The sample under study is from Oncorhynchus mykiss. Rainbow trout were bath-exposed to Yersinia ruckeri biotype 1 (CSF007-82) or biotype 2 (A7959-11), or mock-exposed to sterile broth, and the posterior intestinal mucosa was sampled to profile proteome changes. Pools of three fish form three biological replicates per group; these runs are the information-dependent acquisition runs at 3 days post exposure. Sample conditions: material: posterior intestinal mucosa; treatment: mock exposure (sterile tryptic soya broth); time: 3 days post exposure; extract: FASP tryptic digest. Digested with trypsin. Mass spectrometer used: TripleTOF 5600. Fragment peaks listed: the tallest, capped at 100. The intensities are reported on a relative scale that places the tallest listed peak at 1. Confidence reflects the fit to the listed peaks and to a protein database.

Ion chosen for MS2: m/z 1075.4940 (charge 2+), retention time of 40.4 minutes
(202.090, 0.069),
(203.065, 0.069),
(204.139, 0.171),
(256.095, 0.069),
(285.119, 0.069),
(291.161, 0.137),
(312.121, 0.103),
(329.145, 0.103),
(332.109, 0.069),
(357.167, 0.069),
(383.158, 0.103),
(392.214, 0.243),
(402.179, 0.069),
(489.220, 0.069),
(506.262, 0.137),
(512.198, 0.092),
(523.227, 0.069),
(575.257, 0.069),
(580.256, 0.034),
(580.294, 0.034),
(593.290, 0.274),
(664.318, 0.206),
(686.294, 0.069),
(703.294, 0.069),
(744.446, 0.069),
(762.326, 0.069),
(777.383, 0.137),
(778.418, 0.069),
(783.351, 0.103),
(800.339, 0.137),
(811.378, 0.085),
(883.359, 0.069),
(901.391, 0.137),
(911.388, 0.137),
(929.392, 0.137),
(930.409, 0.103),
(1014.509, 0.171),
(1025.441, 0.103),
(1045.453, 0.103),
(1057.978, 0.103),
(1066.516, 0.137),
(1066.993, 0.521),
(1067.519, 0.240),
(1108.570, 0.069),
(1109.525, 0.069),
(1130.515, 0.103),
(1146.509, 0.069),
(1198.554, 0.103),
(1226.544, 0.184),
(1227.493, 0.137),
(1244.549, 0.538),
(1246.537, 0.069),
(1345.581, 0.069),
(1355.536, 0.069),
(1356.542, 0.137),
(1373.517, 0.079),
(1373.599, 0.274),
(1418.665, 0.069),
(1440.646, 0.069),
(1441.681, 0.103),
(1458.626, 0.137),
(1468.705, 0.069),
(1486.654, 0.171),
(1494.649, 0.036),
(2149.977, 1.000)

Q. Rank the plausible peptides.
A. QAEAERDELSDELASNTSGK
Reliability: confident

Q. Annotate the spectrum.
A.
p+: 2149.977
b11+: 1244.549
p-NH3++: 1066.993
y6+: 593.290
b12+: 1373.599
y4+: 392.214
y7+: 664.318
b11-H2O+: 1226.544
b13+: 1486.654
b7+: 800.339
b11-NH3+: 1227.493
y3+: 291.161
y5+: 506.262
a8+: 901.391
b8-H2O+: 911.388
b8+: 929.392
b12-NH3+: 1356.542
b3-NH3+: 312.121
b3+: 329.145
b4-NH3+: 383.158
b17++: 930.409
b9-NH3+: 1025.441
b5-NH3+: 512.198
y15++: 811.378
internal SD: 203.065
internal SDE: 332.109
a12+: 1345.581

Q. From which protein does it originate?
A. Myosin motor domain-containing protein (GSONMT00015812001, A0A060XNK2), residues 1769 to 1788; number of other genes with the same peptide: 3.

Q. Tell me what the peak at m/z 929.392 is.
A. The identity of the m/z 929.392 peak is b8+: the first 8 residues (QAEAERDE), charge 1+.

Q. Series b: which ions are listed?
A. b3, b7, b8, b11, b12, b13 and b17.

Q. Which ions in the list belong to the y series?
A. y3, y4, y5, y6, y7 and y15.